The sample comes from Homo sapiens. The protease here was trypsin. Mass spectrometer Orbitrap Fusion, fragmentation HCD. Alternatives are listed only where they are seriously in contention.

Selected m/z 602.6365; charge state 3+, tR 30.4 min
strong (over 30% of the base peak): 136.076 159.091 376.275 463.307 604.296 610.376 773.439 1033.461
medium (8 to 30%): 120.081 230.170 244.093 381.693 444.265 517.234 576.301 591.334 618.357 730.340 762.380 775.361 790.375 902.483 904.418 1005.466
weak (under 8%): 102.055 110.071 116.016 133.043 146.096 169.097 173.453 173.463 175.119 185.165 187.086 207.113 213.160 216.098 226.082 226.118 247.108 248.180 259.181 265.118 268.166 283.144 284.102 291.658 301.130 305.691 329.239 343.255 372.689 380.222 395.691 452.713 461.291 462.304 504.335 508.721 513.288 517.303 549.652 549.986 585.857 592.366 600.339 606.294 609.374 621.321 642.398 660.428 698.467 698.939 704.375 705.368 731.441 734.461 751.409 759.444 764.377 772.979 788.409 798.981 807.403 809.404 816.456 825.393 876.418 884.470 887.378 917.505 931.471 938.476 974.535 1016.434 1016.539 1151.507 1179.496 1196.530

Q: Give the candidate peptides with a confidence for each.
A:
1) (tmt)-VDC(cam)WNEYFSK(tmt), probability 99%

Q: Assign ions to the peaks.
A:
y1 376.28
y2 463.31
y3 610.38
y3^2 305.69
y4 773.44
y5 902.48
b1 329.24
b2 444.27
b3 604.30
b4 790.38
b5 904.42
b6 1033.46
b7 1196.53
y3-18 592.37
y5-18 884.47
b6-17 1016.43
b7-17 1179.50
a3 576.30
a4 762.38
a5 876.42
a6 1005.47
int NE-28 216.10
int NE-18 226.08
int NE 244.09
int WN 301.13
imm(E) 102.06
imm(F) 120.08
imm(C(cam)) 133.04
imm(Y) 136.08
imm(W) 159.09
tag ion 230.17

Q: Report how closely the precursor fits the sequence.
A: The calculated m/z is 602.6359, so the error is +0.9 ppm.

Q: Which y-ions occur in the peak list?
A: y1, y2, y3, y4 and y5.